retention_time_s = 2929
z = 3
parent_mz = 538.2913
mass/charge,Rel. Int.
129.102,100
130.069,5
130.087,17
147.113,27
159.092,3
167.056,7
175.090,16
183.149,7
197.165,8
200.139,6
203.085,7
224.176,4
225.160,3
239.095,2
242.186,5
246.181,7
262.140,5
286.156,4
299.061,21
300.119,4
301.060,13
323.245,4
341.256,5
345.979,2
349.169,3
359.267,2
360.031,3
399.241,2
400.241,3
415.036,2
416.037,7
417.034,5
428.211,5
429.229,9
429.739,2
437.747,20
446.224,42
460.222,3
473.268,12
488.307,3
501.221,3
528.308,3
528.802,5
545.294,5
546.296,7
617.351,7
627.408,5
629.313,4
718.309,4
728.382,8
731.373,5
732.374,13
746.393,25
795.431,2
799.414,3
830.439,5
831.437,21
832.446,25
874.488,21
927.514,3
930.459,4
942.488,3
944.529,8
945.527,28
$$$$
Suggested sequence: KDVEFLPPQLPSDK
Confidence: 90%
Molecular formula: C74H117N17O23
Precursor error: +0.8 ppm
Matched intensity: 34%
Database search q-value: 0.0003
Species: Homo sapiens
Residues whose order the peaks leave open: K1-L10
Annotated peaks: 129.102: y1-H2O, 130.087: y1-NH3, 147.113: y1, 175.090: y3²⁺, 262.140: y2, 349.169: y3, 428.211: y4-H2O, 446.224: y4

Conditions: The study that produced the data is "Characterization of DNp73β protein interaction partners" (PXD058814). The sample originates from Homo sapiens. Conditions of this sample: strain: Saos-2; material: cells; extract: co-immunoprecipitate. The protease here was trypsin. The spectra come from Q Exactive HF, and fragmentation was by HCD.